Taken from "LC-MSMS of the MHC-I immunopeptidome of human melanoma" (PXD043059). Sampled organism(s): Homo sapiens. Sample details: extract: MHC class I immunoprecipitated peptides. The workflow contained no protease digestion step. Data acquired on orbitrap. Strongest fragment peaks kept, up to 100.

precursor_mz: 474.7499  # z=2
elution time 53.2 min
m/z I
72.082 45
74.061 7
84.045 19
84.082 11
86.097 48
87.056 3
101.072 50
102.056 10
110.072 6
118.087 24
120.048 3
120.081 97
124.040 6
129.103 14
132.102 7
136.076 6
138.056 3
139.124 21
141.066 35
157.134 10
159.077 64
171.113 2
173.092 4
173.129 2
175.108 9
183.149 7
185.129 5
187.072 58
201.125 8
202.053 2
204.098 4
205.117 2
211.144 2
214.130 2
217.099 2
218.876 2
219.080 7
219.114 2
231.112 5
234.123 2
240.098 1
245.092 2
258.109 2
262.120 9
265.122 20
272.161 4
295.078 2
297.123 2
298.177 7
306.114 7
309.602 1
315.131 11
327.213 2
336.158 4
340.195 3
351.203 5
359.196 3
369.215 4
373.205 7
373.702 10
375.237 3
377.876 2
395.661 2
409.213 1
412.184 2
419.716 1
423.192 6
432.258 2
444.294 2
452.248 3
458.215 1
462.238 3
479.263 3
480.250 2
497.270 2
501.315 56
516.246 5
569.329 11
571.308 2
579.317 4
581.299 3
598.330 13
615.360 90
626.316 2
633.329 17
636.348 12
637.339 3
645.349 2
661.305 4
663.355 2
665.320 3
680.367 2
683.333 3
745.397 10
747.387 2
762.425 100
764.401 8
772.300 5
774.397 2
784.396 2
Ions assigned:
m/z 762.43: y7
m/z 120.08: imm F
m/z 615.36: y6
m/z 159.08: a2
m/z 187.07: b2
m/z 501.32: y5
m/z 86.10: imm L/I
m/z 72.08: imm V
m/z 118.09: y1
m/z 84.05: imm E-H2O
m/z 598.33: y6-NH3
m/z 102.06: imm E
m/z 745.40: y7-NH3
m/z 262.12: FN internal
m/z 175.11: y2
m/z 373.21: y7-NH3^2
m/z 661.31: b6
m/z 87.06: imm N
m/z 171.11: IG internal
m/z 774.40: b7
m/z 444.29: y4
m/z 327.21: GRI internal
m/z 214.13: GR internal
m/z 234.12: FN-CO internal
What it could be:
1) GEFNGRIGV [0.99]
PTMs: none | Chemical formula: C41H65N13O13 | Calculated monoisotopic mass: 947.4825 Da | Explained intensity: 61% | Source protein: F-BAR and double SH3 domains protein 2 (FCHSD2, O94868) | Protein positions: 610-618 | Precursor neutral mass: 947.485 Da